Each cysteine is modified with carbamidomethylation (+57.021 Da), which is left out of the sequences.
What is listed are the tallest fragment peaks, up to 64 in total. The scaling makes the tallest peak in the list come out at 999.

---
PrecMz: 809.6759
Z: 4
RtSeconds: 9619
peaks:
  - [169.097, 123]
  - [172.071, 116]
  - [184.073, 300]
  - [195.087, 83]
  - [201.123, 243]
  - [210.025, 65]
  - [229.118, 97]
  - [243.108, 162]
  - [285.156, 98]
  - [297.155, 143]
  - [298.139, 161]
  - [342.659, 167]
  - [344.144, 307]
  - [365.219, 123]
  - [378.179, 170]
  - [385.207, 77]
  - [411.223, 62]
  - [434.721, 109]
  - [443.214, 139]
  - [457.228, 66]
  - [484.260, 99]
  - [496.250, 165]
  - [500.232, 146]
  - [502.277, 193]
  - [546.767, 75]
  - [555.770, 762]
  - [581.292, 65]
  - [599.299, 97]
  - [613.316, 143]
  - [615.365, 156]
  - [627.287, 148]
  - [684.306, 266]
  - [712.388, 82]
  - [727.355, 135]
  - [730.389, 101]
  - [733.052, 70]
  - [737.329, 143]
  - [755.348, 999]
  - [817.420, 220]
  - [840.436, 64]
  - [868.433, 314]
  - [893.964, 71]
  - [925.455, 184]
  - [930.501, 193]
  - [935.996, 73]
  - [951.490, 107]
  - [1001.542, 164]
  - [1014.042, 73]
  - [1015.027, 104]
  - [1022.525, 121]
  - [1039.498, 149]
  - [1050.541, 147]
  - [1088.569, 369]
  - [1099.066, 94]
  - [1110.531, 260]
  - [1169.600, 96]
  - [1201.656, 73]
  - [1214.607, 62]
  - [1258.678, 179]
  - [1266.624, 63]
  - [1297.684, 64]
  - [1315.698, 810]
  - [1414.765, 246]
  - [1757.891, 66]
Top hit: HGSTIMGAIGNAVGVIDDLVGGLSALSDLHAFK
Posterior probability: 99%
Competing matches: -
Modifications: none; Calculated monoisotopic mass: 3234.6707 Da; Precursor error: +1.2 ppm; Share of listed intensity explained: 78%; Bond coverage: 25 of 32; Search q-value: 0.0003; Observed mass: 3234.674 Da; Residues whose order the peaks leave open: H1-G2, S3-I5, D17-L19, A31-K33
Ion assignments:
mz,ion
172.07,internal GN
195.09,b2+
201.12,internal LS
229.12,internal ID
243.11,internal GNA
285.16,internal IGN
342.66,b7++
344.14,internal IDD
365.22,y3+
378.18,b8++
385.21,internal GVID
434.72,b9++
443.21,internal VIDD
457.23,internal IDDL
496.25,b5+
502.28,y4+
546.77,b12-H2O++
555.77,b12++
599.30,a6+
615.37,y5+
627.29,b6+
684.31,b7+
727.36,a8+
730.39,y6+
755.35,b8+
817.42,y7+
840.44,a9+
868.43,b9+
925.46,b10+
930.50,y8+
936.00,y18++
1001.54,y9+
1014.04,y20++
1039.50,b11+
1088.57,y10+
1110.53,b12+
1201.66,y11+
1258.68,y12+
1266.62,b14+
1297.68,y13-H2O+
1315.70,y13+
1414.77,y14+
1757.89,y17+

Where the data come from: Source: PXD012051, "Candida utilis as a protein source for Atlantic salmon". organism=Salmo salar. Sample conditions: material: blood plasma. Digestion of the proteins employed trypsin. Spectrometer: Q Exactive.